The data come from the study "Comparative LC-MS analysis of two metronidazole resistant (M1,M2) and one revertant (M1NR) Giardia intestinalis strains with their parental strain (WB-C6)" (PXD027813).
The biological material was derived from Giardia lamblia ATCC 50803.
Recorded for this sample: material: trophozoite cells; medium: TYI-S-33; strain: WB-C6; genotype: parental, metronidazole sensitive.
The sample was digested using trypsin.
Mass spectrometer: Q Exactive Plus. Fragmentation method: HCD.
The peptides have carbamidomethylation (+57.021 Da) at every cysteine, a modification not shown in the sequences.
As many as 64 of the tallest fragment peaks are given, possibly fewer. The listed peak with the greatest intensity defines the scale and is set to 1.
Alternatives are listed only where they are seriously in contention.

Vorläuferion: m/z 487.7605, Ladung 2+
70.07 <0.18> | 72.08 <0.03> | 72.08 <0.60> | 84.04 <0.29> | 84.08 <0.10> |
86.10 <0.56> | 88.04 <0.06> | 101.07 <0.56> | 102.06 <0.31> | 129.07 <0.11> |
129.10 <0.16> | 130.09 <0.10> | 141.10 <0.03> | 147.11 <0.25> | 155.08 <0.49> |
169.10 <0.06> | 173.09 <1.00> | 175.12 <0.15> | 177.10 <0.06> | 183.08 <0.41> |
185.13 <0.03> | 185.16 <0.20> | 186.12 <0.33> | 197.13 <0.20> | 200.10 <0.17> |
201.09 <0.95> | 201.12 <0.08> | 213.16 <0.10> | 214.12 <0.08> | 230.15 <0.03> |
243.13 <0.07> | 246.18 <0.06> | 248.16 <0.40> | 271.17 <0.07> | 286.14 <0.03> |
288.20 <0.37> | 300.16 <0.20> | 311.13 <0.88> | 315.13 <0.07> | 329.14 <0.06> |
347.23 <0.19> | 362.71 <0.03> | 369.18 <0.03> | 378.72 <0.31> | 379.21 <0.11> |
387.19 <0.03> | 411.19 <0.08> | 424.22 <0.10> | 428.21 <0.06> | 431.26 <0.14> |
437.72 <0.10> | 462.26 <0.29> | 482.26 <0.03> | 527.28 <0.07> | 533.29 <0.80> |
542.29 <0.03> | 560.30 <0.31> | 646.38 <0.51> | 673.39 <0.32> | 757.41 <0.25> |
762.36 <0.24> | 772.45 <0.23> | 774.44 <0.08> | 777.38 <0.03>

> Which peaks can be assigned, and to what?
* 147.11 = y1 +K
* 248.16 = y2 +T
* 347.23 = y3 +V
* 462.26 = y4 +D
* 533.29 = y5 +A
* 646.38 = y6 +L
* 774.44 = y7 +Q
* 201.09 = b2 +EA
* 329.14 = b3 +Q
* 129.10 = y1-H2O
* 130.09 = y1-NH3
* 230.15 = y2-H2O
* 757.41 = y7-NH3
* 378.72 = y7-H2O++
* 379.21 = y7-NH3++
* 183.08 = b2-H2O
* 311.13 = b3-H2O
* 424.22 = b4-H2O
* 102.06 = a1
* 173.09 = a2
* 185.13 = LA internal
* 200.10 = AQ internal
* 201.12 = VT internal
* 286.14 = ADV internal
* 387.19 = ADVT internal
* 428.21 = QLAD internal
* 72.08 = imm V
* 84.04 = imm E-H2O
* 84.08 = imm K-NH3
* 86.10 = imm L/I
* 88.04 = imm D
* 101.07 = imm Q

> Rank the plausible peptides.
{"EAQLADVTK": "99%"}
Probable second peptide in the scan: AEVIEANVK [z=2] - y2 246.18, b3 300.16, y4 431.26, y5 560.30, y6 673.39, y7 772.45